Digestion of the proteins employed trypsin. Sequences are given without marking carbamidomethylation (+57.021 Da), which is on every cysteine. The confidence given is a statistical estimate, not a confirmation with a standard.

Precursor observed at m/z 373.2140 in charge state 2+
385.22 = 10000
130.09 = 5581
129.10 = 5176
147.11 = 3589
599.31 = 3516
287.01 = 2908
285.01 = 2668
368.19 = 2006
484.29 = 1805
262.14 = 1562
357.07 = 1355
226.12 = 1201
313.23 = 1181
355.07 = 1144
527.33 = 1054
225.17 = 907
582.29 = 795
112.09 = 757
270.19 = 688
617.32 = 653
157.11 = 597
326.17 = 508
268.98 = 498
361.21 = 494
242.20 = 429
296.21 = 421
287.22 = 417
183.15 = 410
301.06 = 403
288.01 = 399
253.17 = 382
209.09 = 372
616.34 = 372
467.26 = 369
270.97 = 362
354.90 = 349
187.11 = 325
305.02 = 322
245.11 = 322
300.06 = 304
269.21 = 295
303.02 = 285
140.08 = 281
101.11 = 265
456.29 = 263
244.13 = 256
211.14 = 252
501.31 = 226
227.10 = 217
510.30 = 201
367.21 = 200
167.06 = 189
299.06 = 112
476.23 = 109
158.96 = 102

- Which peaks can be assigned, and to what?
  147.11 = y1 +K; 262.14 = y2 +D; 361.21 = y3 +V; 617.32 = y6 +NAA; 385.22 = b4; 484.29 = b5 +V; 599.31 = b6 +D; 129.10 = y1-H2O; 130.09 = y1-NH3; 244.13 = y2-H2O; 245.11 = y2-NH3; 226.12 = b2-NH3; 367.21 = b4-H2O; 368.19 = b4-NH3; 467.26 = b5-NH3; 582.29 = b6-NH3; 101.11 = a1; 456.29 = a5

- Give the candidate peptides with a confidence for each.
  KNAAVDK
Confidence: very likely, 90%
Competing matches: n/a

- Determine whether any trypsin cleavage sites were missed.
  Uncut after K1; total 1.

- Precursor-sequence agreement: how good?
  Computed m/z 373.2138, giving +0.6 ppm error.

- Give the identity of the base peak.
  The peak at m/z 385.22 is the ion b4, which here means the first 4 residues (KNAA), charge 1+.

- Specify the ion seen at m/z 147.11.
  m/z 147.11 represents y1, namely the last residue (K), charge 1+.